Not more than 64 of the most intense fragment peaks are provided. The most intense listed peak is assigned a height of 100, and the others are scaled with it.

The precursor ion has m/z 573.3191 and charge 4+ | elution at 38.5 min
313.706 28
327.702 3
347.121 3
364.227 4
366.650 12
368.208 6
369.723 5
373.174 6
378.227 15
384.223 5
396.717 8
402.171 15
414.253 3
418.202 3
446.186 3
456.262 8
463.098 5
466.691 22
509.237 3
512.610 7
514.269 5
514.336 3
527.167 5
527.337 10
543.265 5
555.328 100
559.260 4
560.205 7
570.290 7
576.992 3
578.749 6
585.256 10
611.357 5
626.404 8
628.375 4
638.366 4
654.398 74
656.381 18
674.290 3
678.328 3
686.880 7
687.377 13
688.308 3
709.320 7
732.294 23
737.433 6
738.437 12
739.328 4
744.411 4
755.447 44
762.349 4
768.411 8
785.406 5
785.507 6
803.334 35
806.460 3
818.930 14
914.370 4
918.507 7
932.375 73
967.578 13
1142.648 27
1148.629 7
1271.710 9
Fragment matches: 806.46 y7, 1142.65 y10, 1271.71 y11, 686.88 y12²⁺, 768.41 y13²⁺, 512.61 y13³⁺, 818.93 y14²⁺, 555.33 b5, 654.40 b6, 327.70 b6²⁺, 755.45 b7, 378.23 b7²⁺, 918.51 b8, 737.43 b7-H2O, 527.34 a5, 626.40 a6, 456.26 IRDA internal
Matches:
1) VIRDAVTYTEHAKRKTVTAM, probability 90%
Chemical formula: C99H168N30O30S
Theoretical neutral mass: 2289.2263 Da
Explained intensity: 45%
Bond coverage: 7 of 19
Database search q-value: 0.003
Order not fixed by the main ion series: V1-A5, H11-K13, R14-M20

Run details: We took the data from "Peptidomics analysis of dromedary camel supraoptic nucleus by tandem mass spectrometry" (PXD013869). The sample material stems from Camelus dromedarius. Supraoptic nucleus extracted in aqueous 2,5-dihydroxybenzoic acid; extracts pooled by season, fractionated on C18 HPLC (HFBA) every 2 min; selected fractions analysed by nano-LC (PepMap C18, formic acid/acetonitrile) MS/MS on Bruker Impact HD with CaptiveSpray. Undigested sample; no protease applied. Acquired on impact HD.